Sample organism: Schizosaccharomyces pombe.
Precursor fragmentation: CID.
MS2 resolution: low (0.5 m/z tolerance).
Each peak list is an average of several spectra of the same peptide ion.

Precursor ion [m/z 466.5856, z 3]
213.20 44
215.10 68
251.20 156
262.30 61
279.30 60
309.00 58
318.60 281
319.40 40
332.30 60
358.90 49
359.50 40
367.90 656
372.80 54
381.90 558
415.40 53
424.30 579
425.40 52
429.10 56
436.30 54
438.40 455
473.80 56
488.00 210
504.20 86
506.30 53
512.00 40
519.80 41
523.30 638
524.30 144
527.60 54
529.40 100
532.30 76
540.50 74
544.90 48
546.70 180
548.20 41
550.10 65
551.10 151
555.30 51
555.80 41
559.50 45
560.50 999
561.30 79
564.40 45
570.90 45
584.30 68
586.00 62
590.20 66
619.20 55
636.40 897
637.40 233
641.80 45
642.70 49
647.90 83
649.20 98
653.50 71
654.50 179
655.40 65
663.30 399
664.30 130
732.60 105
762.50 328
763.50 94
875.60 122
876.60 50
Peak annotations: y3 424.30 | y4 523.30 | y5 636.40 | y5^2 318.60 | y9^2 560.50 | b5 663.30 | b5^2 332.30 | b6 762.50 | b6^2 381.90 | b7 875.60 | b7^2 438.40 | b8^2 488.00 | y4-17 506.30 | b4-18 532.30 | a2 251.20 | y3 M+1 425.40 | y4 M+1 524.30 | y5 M+1 637.40 | b5 M+1 664.30 | b6 M+1 763.50 | b7 M+1 876.60
Suggested sequence: DYDRIVLVYNK
Chance of being right: 99%
Competing matches: none
Modifications: none
Calculated monoisotopic mass: 1396.7351 Da
Explained intensity: 65%
From protein: ATP synthase subunit gamma, mitochondrial (atp3, O74754)
Location: 183-193
Taxon: Schizosaccharomyces pombe